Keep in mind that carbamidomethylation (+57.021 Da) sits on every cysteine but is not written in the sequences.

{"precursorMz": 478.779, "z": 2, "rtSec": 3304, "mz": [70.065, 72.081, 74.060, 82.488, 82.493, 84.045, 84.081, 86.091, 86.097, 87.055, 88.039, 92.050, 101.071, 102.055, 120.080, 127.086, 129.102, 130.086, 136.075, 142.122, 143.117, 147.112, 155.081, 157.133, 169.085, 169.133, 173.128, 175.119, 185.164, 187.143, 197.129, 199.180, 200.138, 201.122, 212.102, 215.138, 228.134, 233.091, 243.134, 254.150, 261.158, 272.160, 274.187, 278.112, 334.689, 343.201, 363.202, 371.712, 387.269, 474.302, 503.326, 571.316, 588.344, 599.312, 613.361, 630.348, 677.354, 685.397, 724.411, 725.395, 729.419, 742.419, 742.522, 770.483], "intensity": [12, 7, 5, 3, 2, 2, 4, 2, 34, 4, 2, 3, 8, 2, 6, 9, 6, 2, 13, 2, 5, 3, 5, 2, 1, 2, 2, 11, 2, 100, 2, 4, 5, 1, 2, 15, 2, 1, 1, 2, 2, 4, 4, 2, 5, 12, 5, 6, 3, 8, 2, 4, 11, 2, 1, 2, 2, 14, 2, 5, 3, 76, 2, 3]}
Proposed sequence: TIGPNSLVR
Certainty: 0.99
Molecular formula: C41H73N13O13
Calculated mass: 955.5451 Da
Share of listed intensity explained: 78%
Neutral mass: 955.543 Da
Fragment matches: {"70.065": "Imm-P", "72.081": "Imm-V", "74.060": "a1", "86.097": "Imm-L/I", "87.055": "Imm-N", "127.086": "int. GP-CO", "155.081": "int. GP", "173.128": "int. SL-CO", "175.119": "y1", "187.143": "a2", "197.129": "b2-H2O", "201.122": "int. SL", "212.102": "int. PN", "215.138": "b2", "254.150": "b3-H2O", "272.160": "b3", "274.187": "y2", "334.689": "y6-NH3++", "343.201": "y6++", "363.202": "y7-NH3++", "371.712": "y7++", "387.269": "y3", "474.302": "y4", "571.316": "y5-NH3", "588.344": "y5", "685.397": "y6", "724.411": "y7-H2O", "725.395": "y7-NH3", "742.419": "y7"}

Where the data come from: Peptides were generated by digestion with trypsin. For these measurements the instrument was Q Exactive and fragmentation was done by HCD.